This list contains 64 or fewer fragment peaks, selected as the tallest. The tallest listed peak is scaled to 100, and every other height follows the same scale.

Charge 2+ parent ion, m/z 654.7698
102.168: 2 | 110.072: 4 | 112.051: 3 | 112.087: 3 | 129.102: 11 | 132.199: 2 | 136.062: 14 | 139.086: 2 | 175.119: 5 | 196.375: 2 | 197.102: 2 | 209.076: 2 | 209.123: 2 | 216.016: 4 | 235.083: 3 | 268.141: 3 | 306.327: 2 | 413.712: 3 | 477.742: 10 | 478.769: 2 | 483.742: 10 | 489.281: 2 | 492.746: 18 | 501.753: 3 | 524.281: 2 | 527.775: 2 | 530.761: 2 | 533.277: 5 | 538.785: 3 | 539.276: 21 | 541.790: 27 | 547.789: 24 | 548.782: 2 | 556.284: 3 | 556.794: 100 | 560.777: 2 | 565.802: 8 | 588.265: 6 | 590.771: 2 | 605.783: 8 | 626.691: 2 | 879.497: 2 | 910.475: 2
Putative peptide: not identified

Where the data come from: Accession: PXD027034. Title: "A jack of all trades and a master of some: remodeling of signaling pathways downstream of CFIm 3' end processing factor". The sample originates from Homo sapiens. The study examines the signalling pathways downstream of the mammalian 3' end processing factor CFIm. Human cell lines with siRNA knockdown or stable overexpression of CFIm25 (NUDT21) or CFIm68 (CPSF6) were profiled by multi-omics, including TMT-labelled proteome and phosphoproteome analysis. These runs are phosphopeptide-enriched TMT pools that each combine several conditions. Sample conditions: material: cultured cells (cell line). Source instrument: Q Exactive HF.